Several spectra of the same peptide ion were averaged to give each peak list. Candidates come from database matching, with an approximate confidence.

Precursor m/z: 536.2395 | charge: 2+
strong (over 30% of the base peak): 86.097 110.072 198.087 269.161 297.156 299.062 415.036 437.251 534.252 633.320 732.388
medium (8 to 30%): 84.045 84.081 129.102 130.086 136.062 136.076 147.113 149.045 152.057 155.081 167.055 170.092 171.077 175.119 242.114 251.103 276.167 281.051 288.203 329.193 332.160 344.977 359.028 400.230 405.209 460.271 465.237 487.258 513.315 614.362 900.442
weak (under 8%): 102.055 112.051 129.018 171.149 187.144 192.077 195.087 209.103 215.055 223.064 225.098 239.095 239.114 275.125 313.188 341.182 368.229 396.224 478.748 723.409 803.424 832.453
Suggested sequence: TS(+79.97)AVVEETR
Est. probability: 80%
Lower-ranked matches: T(+79.97)SAVVEETR, 20%
Positional isomers that this scan does not fully resolve.
Protein: Protein HemX (hemX, P09127)
Location: 7-15
Annotated peaks, assuming the first: 84.045 Imm-E-H2O | 102.055 Imm-E | 171.077 b2-H3PO4 | 175.119 y1 | 242.114 b3-H3PO4 | 276.167 y2 | 341.182 b4-H3PO4 | 405.209 y3 | 534.252 y4 | 633.320 y5 | 732.388 y6 | 803.424 y7

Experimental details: The sample was taken from Escherichia coli. The data were collected using HCD fragmentation.